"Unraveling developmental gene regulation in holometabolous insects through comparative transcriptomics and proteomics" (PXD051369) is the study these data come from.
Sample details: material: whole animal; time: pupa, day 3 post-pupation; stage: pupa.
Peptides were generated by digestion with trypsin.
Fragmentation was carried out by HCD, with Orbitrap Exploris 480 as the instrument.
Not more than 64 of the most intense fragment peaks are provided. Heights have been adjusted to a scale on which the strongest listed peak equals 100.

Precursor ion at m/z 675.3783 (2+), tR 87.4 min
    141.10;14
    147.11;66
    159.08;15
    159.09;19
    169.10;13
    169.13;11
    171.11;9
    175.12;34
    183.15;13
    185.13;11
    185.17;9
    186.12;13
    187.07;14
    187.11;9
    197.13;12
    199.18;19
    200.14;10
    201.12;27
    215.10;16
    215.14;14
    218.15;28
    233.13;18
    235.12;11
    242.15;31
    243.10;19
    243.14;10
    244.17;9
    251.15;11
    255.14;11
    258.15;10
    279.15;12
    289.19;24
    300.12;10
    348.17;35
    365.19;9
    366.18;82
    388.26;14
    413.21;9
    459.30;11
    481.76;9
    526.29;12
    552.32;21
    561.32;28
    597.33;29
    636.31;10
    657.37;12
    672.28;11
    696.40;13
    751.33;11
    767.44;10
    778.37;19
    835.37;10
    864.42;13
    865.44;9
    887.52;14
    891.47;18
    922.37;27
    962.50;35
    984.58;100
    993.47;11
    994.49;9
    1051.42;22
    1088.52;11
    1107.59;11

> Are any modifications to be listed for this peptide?
No, nothing to report.

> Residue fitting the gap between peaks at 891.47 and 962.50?
Peak-to-peak difference 71.03; matches alanine (A), residue mass 71.04.

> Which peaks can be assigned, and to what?
147.11 = y1 +K; 218.15 = y2 +A; 289.19 = y3 +A; 388.26 = y4 +V; 459.30 = y5 +A; 887.52 = y9; 984.58 = y10 +P; 561.32 = y11^2 +H; 366.18 = b3 +DIH; 778.37 = b7; 891.47 = b8 +L; 962.50 = b9 +A; 481.76 = b9^2; 200.14 = y2-H2O; 552.32 = y11-H2O^2; 348.17 = b3-H2O; 201.12 = a2; 171.11 = int(AV); 185.13 = int(LA); 235.12 = int(HP); 242.15 = int(AVA); 251.15 = int(IH); 300.12 = int(PSD); 413.21 = int(PSDL); 526.29 = int(PSDLL); 597.33 = int(PSDLLA)

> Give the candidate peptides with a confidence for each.
1. DIHPSDLLAVAAK - almost certain

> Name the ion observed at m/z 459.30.
Peak m/z 459.30 -> y5: the last 5 residues (AVAAK), charge 1+.